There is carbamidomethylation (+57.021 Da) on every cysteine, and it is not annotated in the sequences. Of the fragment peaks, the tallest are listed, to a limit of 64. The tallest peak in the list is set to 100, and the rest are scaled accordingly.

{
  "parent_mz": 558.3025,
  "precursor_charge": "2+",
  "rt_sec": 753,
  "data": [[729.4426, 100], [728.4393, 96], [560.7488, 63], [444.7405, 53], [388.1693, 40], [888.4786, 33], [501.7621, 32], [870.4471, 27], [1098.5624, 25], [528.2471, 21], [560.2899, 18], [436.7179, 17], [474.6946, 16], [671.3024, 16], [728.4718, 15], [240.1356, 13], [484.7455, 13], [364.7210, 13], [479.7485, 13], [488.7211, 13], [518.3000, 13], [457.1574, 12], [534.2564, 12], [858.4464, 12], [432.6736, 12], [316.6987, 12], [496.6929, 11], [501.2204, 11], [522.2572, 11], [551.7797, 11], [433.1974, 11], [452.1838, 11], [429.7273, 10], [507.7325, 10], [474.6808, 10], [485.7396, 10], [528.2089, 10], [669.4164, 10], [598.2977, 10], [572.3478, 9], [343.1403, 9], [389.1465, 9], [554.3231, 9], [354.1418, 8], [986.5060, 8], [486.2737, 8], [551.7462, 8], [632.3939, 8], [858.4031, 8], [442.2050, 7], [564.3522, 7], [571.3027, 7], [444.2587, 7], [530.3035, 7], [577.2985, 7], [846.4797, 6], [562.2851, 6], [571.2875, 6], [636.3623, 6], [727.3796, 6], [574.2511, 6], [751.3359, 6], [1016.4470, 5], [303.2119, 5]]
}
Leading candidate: INCPLSQKR
Match probability: 0.99
Modified residues: only the fixed ones
Chemical formula: C46H82N16O14S
Calculated monoisotopic mass: 1114.5917 Da
Precursor error: -1.1 ppm
Stretches of unproven order: P4-L5, S6-Q7, K8-R9
Labelled peaks:
303.2119	y2
364.7210	y6++
388.1693	b3
444.7405	y7++
501.7621	y8++
518.3000	y4
598.2977	b5
728.4393	y6
870.4471	y7-H2O
888.4786	y7

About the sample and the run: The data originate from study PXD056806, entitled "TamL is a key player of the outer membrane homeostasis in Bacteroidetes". Sampled organism(s): Flavobacterium johnsoniae. The sample: medium: CYE medium. Enzymatic digestion was performed using trypsin. The mass spectrometer used for acquisition was timsTOF Pro.